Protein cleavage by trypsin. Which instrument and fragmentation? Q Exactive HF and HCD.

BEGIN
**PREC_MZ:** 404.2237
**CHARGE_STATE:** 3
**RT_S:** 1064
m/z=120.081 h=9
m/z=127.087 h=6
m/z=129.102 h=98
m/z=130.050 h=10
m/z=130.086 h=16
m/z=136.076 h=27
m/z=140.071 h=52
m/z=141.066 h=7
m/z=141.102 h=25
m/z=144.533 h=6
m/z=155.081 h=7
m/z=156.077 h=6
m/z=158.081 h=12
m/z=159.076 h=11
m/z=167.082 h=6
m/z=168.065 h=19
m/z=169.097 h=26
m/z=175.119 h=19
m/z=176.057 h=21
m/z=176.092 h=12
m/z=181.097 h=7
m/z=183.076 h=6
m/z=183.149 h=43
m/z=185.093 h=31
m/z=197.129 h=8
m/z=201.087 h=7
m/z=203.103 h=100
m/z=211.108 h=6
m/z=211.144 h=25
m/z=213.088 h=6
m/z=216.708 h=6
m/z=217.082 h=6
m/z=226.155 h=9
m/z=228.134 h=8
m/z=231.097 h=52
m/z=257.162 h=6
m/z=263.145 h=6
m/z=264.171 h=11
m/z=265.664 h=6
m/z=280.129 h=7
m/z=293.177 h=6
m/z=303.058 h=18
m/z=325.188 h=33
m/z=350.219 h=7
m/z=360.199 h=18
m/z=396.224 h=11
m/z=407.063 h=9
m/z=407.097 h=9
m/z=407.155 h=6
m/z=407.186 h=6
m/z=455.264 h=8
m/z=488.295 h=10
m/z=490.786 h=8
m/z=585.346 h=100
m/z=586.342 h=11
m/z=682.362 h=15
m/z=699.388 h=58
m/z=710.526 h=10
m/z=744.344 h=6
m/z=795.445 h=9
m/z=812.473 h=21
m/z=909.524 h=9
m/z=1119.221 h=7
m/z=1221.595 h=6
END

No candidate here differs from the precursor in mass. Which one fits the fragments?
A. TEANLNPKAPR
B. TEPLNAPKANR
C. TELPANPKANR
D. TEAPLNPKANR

D, TEAPLNPKANR. Matches among the b and y ions: 5 for A, 7 for B, 8 for C and 11 for D.

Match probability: 0.99
Labelled peaks:
- 175.119: y1
- 360.199: y3
- 488.295: y4
- 585.346: y5
- 293.177: y5++
- 699.388: y6
- 812.473: y7
- 909.524: y8
- 455.264: y8++
- 490.786: y9++
- 231.097: b2
- 682.362: y6-NH3
- 795.445: y7-NH3
- 213.088: b2-H2O
- 203.103: a2
- 325.188: internal PLN
- 396.224: internal APLN